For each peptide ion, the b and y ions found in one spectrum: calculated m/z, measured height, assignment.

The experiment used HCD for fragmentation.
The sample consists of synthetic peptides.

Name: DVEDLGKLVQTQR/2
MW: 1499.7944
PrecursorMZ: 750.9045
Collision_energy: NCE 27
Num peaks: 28
175.119 160 y1
215.103 460 b2
303.178 80 y2
344.145 180 b3
404.225 220 y3
436.769 60 y7(2+)
459.172 829 b4
465.280 140 y8(2+)
521.822 539 y9(2+)
532.284 480 y4
572.256 240 b5
579.336 470 y10(2+)
629.278 160 b6
631.352 599 y5
643.857 709 y11(2+)
693.391 519 y12(2+)
744.436 999 y6
757.373 80 b7
870.457 210 b8
872.531 250 y7
929.553 979 y8
969.525 140 b9
1042.637 200 y9
1097.584 40 b10
1157.664 150 y10
1198.631 20 b11
1286.706 110 y11
1326.690 30 b12

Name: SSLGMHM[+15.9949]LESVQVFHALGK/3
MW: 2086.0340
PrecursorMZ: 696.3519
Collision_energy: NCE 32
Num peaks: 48
147.113 200 y1
159.113 150 y3(2+)
175.071 320 b2
204.134 450 y2
263.161 70 y5(2+)
288.155 40 b3
317.218 250 y3
336.695 110 y6(2+)
345.177 110 b4
380.659 30 b7(2+)
386.229 100 y7(2+)
388.255 390 y4
437.202 40 b8(2+)
450.259 120 y8(2+)
476.217 20 b5
499.793 80 y9(2+)
501.723 130 b9(2+)
525.314 549 y5
543.309 100 y10(2+)
545.239 170 b10(2+)
594.773 40 b11(2+)
607.830 30 y11(2+)
613.276 160 b6
658.802 120 b12(2+)
672.383 999 y6
708.336 40 b13(2+)
737.890 50 y13(2+)
760.312 150 b7
771.451 819 y7
806.419 190 y14(2+)
850.400 110 b15(2+)
871.939 60 y15(2+)
873.396 200 b8
885.919 70 b16(2+)
899.510 609 y8
942.461 40 b17(2+)
956.992 80 y17(2+)
970.971 20 b18(2+)
998.578 110 y9
1002.438 330 b9
1085.610 200 y10
1089.470 320 b10
1188.539 130 b11
1214.653 70 y11
1316.597 90 b12
1327.737 50 y12
1415.666 40 b13
1562.734 40 b14

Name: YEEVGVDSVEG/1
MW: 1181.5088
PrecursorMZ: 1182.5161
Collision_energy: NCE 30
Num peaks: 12
205.082 30 y2
293.113 769 b2
304.150 40 y3
422.156 999 b3
521.224 250 b4
578.246 350 b5
605.278 30 y6
677.314 180 b6
761.368 40 y8
792.341 90 b7
879.373 120 b8
1107.484 80 b10